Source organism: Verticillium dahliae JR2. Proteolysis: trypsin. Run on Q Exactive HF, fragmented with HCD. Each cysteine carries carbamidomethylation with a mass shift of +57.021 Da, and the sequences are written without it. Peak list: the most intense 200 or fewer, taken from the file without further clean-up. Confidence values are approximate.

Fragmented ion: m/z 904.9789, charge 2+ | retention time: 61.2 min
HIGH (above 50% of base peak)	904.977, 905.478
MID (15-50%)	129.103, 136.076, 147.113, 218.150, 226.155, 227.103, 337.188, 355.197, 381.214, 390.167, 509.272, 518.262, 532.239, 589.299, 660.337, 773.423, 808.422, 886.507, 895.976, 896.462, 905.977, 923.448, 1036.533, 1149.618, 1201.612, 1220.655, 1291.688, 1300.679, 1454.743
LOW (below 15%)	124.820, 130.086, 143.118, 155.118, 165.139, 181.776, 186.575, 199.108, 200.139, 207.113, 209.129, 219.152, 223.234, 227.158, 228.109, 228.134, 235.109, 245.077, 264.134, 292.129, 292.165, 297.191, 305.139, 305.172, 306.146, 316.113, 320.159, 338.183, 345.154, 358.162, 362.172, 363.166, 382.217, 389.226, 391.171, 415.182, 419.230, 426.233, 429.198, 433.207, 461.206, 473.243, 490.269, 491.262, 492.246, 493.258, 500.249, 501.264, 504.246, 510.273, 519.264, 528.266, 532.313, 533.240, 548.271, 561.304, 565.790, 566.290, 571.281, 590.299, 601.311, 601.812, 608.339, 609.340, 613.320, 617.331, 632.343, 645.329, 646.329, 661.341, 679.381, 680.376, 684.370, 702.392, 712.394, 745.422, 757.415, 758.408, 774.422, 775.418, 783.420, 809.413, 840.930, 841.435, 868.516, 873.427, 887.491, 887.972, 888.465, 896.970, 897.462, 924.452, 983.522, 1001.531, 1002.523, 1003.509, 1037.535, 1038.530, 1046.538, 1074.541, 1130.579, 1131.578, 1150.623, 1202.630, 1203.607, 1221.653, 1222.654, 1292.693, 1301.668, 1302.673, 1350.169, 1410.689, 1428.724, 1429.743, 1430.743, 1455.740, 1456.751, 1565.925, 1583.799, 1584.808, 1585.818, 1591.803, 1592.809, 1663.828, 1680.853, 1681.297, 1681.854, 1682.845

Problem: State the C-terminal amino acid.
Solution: It is lysine (K).

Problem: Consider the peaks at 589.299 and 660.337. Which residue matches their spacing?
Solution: The step is 71.038; alanine (A) has residue mass 71.037 and matches it.

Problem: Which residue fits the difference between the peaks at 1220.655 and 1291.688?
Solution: The spacing of 71.033 matches alanine (A), whose residue mass is 71.037.

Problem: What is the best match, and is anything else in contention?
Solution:
#1 KPEYAALIDEAVQYAK	99%

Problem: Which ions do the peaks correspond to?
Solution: 147.113 y1 +K, 218.150 y2 +A, 381.214 y3 +Y, 509.272 y4 +Q, 608.339 y5 +V, 679.381 y6 +A, 808.422 y7 +E, 923.448 y8 +D, 1036.533 y9 +I, 1149.618 y10 +L, 1220.655 y11 +A, 1291.688 y12 +A, 1454.743 y13 +Y, 1583.799 y14 +E, 1680.853 y15 +P, 840.930 y15^2+, 226.155 b2 +KP, 355.197 b3 +E, 518.262 b4 +Y, 589.299 b5 +A, 660.337 b6 +A, 773.423 b7 +L, 886.507 b8 +I, 1001.531 b9 +D, 501.264 b9^2+, 1130.579 b10 +E, 565.790 b10^2+, 1201.612 b11 +A, 601.311 b11^2+, 1300.679 b12 +V, 1591.803 b14 +QY, 129.103 y1-18, 130.086 y1-17, 200.139 y2-18, 491.262 y4-18, 492.246 y4-17, 1663.828 y15-17, 209.129 b2-17, 337.188 b3-18, 500.249 b4-18, 983.522 b9-18, 490.269 a4, 561.304 a5, 632.343 a6, 745.422 a7, 895.976 precursor-18^2+, 896.462 precursor-17^2+, 904.977 precursor^2+, 199.108 internal-PE-28, 207.113 internal-YA-28, 227.103 internal-PE, 228.134 internal-VQ, 235.109 internal-YA, 245.077 internal-DE, 264.134 internal-QY-28, 292.129 internal-QY, 306.146 internal-YAA, 316.113 internal-DEA, 358.162 internal-IDE, 363.166 internal-QYA, 390.167 internal-PEY, 415.182 internal-DEAV, 419.230 internal-YAAL, 429.198 internal-IDEA, 461.206 internal-PEYA, 532.239 internal-PEYAA, 645.329 internal-PEYAAL, 136.076 imm. Y, 219.152 y2 13C, 227.158 b2 13C, 228.109 internal-PE 13C, 382.217 y3 13C, 391.171 internal-PEY 13C, 510.273 y4 13C, 519.264 b4 13C, 533.240 internal-PEYAA 13C, 590.299 b5 13C, 601.812 b11^2+ 13C, 609.340 y5 13C, 646.329 internal-PEYAAL 13C, 661.341 b6 13C, 774.422 b7 13C, 841.435 y15^2+ 13C, 896.970 precursor-17^2+ 13C, 905.478 precursor^2+ 13C, 905.977 precursor^2+ 13C2, 924.452 y8 13C, 1037.535 y9 13C, 1038.530 y9 13C2, 1131.578 b10 13C, 1150.623 y10 13C, 1221.653 y11 13C, 1222.654 y11 13C2, 1292.693 y12 13C, 1455.740 y13 13C, 1456.751 y13 13C2, 1584.808 y14 13C, 1585.818 y14 13C2, 1592.809 b14 13C, 1681.854 y15 13C, 1682.845 y15 13C2

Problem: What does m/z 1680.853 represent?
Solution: m/z 1680.853 represents y15, namely the last 15 residues (PEYAALIDEAVQYAK), charge 1+.